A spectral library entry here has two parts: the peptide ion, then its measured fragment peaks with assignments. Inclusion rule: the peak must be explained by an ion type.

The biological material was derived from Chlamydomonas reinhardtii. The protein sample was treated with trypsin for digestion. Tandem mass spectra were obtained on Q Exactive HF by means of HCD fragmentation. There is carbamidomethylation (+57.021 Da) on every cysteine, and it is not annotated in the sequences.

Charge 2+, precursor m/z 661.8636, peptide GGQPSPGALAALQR
101.071 83 immonium Q
115.050 32 b2
129.066 8 int. GA
155.082 7 int. PG
157.097 20 int. PS-28
158.092 7 y1-17
175.119 17 y1
185.092 26 int. PS
186.087 14 int. GQ
215.114 10 a3
226.118 19 int. QP
242.113 4 int. SPG
242.150 10 int. LQ
243.109 30 b3
303.177 6 y2
339.202 5 int. PGAL
410.241 6 int. PGALA
416.260 8 y3
448.769 76 y9^2
487.301 18 y4
492.286 13 y10^2
540.809 10 y11^2
558.335 27 y5
595.834 6 y12-18^2
671.419 20 y6
742.455 11 y7
799.480 23 y8
896.531 100 y9
983.558 18 y10
1080.617 70 y11
Confidence: 0.99

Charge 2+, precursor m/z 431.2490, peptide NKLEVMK
104.053 20 immonium M
129.102 100 y1-18
130.086 36 y1-17
147.113 50 y1
226.118 23 b2-17
243.142 11 b2
278.153 21 y2
339.201 5 b3-17
342.203 13 int. LEV
365.712 5 y6-17^2
374.226 9 y6^2
377.221 12 y3
422.734 10 precursor-17^2
488.257 5 y4-18
506.264 14 y4
584.337 4 b5
619.349 28 y5
Confidence: 0.99

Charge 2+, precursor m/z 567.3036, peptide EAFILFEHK
102.055 10 a1
110.072 26 immonium H
120.081 100 immonium F
129.102 17 y1-18
130.086 10 y1-17
147.113 18 y1
173.092 32 a2
183.077 7 b2-18
201.087 36 b2
266.162 17 y2-18
284.172 32 y2
348.157 10 b3
413.212 11 y3
494.273 10 y8-17^2
560.285 33 y4
673.368 31 y5
786.443 13 y6
Confidence: 0.99